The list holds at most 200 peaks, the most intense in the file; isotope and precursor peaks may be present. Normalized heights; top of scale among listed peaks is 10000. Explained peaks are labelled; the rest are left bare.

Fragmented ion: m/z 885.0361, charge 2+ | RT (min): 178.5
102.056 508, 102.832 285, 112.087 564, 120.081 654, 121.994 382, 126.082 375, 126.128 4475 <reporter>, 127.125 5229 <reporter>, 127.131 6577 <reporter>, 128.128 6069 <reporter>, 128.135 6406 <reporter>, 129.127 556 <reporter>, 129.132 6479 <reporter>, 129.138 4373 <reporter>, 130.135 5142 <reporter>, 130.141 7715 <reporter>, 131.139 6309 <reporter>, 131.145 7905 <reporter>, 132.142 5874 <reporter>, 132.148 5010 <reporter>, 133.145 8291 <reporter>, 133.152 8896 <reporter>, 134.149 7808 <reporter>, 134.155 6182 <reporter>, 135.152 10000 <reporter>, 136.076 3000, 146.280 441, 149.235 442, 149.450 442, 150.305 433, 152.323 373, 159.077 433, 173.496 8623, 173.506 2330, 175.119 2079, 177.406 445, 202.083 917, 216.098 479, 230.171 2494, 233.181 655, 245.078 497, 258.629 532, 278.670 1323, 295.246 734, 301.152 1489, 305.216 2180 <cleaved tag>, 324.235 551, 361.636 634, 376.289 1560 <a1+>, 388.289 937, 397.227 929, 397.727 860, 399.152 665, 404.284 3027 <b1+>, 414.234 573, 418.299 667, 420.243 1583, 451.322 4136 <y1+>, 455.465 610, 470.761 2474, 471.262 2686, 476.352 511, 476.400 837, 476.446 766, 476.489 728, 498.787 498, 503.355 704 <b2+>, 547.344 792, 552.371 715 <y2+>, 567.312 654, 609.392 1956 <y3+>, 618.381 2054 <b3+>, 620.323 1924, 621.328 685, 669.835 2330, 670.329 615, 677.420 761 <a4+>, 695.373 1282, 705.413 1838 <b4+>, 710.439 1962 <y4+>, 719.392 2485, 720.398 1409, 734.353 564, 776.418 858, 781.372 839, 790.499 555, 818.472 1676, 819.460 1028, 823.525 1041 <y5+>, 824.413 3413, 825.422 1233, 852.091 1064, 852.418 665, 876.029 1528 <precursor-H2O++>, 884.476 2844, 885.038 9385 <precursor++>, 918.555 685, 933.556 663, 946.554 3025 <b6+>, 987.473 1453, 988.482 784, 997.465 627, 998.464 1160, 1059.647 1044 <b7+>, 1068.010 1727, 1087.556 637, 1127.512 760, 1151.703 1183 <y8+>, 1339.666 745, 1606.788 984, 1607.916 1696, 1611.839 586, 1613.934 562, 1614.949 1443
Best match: (+304.21)-VVDSLQLTGTK(+304.21) (near certain)
Mods: a TMTpro tag on the N-terminus and a TMTpro tag on K11 | Calculated mass: 1768.0591 Da | Error: -0.8 ppm | Matched intensity: 64% | Cleavages seen: 9 of 10 | Organism: Mus musculus | Observed mass: 1768.058 Da | Residues whose order the peaks leave open: L5-Q6

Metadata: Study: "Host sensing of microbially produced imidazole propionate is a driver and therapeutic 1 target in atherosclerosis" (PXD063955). Sample species: Mus musculus. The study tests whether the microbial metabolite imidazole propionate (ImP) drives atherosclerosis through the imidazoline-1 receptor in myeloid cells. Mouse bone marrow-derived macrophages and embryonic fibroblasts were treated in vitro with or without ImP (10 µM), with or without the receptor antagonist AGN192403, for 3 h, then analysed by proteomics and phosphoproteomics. Protease used: trypsin. The measurements used Orbitrap Fusion as the mass spectrometer and HCD for fragmentation.